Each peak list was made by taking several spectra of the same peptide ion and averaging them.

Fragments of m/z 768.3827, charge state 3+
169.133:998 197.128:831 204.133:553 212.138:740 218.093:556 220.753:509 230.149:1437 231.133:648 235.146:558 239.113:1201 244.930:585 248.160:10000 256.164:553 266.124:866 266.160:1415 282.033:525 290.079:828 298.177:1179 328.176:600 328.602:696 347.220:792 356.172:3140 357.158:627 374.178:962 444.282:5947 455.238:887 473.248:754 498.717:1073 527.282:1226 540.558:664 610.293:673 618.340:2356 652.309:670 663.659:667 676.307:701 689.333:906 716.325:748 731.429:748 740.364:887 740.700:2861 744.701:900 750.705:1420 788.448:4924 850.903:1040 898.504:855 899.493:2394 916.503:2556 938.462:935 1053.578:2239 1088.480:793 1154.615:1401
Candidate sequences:
1) HK[Hex]VYAC[Carbamidomethyl]EVTHQGLSSPVTK (prob. 99%)
Molecular formula: C99H159N27O34S
Calculated monoisotopic mass: 2302.1263 Da
Cleavages seen: 11 of 18
Order taken from the database: H1-K2, Y4-V8, P16-V17, T18-K19
Marked peaks: internal PV-CO 169.133, internal PV 197.128, y2-H2O 230.149, y2-NH3 231.133, internal TH 239.113, y2 248.160, internal HQ 266.124, y5++ 266.160, internal C[Carbamidomethyl]E 290.079, internal PVT 298.177, y4 444.282, b3 527.282, y6 618.340, y7 731.429, y8 788.448, y9-H2O 898.504, y9-NH3 899.493, y9 916.503, y17++ 938.462, y10 1053.578, y11 1154.615

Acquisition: Fragmentation by HCD.